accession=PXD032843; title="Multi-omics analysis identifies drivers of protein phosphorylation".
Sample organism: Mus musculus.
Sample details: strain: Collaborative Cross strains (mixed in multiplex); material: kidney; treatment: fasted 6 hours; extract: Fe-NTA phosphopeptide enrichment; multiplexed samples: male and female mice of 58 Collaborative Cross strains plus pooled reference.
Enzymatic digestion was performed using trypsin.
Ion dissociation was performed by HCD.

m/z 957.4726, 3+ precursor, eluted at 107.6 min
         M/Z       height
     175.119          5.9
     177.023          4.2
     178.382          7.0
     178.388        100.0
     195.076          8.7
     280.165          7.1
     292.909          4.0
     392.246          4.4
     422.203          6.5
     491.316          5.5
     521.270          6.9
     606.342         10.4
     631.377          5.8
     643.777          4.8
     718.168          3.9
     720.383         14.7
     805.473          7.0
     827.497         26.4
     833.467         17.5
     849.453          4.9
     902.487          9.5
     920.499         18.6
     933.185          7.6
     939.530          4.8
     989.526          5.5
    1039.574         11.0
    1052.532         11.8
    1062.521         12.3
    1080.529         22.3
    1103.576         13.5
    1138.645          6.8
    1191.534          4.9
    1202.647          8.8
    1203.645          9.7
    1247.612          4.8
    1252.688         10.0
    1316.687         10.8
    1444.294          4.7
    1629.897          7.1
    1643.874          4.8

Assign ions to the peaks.
175.119 y1; 631.377 y5; 827.497 y7; 1103.576 y9; 1202.647 y10; 1316.687 y11; 392.246 b1; 491.316 b2; 606.342 b3; 720.383 b4; 833.467 b5; 920.499 b6; 1080.529 b7; 1039.574 y9-CH4SO; 1138.645 y10-CH4SO; 1252.688 y11-CH4SO; 902.487 b6-H2O; 1062.521 b7-H2O; 805.473 a5; 1052.532 a7; 1203.645 y10 isotope

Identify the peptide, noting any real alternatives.
  (+304.21)-SVDNLSC(+57.02)PS(+79.97)PLNVM(+15.99)EPVTELIR (0.99)

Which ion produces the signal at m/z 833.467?
The ion b5 gives the peak at m/z 833.467; it corresponds to the first 5 residues (SVDNL), charge 1+.